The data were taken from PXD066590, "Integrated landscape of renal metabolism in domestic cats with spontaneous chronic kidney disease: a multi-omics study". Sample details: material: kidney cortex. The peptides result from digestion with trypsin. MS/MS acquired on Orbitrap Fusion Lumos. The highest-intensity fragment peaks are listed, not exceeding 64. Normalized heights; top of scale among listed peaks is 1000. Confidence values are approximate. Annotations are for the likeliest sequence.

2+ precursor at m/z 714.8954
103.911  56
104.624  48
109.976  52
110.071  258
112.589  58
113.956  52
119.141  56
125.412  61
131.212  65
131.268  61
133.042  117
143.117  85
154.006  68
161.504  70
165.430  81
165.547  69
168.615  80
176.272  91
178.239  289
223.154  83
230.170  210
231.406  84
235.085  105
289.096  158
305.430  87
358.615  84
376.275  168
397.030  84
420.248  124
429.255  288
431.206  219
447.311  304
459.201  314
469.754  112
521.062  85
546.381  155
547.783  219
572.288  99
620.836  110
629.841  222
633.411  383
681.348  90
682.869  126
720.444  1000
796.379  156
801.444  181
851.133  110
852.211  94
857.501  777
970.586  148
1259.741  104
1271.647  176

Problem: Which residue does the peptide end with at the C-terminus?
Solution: That is lysine (K).

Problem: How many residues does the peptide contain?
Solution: A total of 12 residues.

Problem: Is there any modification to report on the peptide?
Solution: Yes (carbamidomethylation on C3 and a TMT 6/10/11-plex tag on K12).

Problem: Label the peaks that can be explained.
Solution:
y1 +K[TMT6plex]	376.275
y2 +A	447.311
y3 +V	546.381
y4 +S	633.411
y5 +S	720.444
y6 +H	857.501
y6++	429.255
y7 +I	970.586
y10++ +C[Carbamidomethyl]GA	629.841
b5	459.201
b6 +I	572.288
b8 +HS	796.379
y6-H2O++	420.248
y10-H2O++	620.836
a2	143.117
a5	431.206
internal C[Carbamidomethyl]GA	289.096
immonium H	110.071
immonium C(cam)	133.042
cleaved tag	230.170

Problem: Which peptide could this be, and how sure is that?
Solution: GLC[Carbamidomethyl]GAIHSSVAK[TMT6plex], secure, 99%

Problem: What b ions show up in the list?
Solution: b5, b6 and b8.

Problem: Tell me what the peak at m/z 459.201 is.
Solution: The annotation at m/z 459.201 is b5, which stands for the first 5 residues (GLCGA), charge 1+.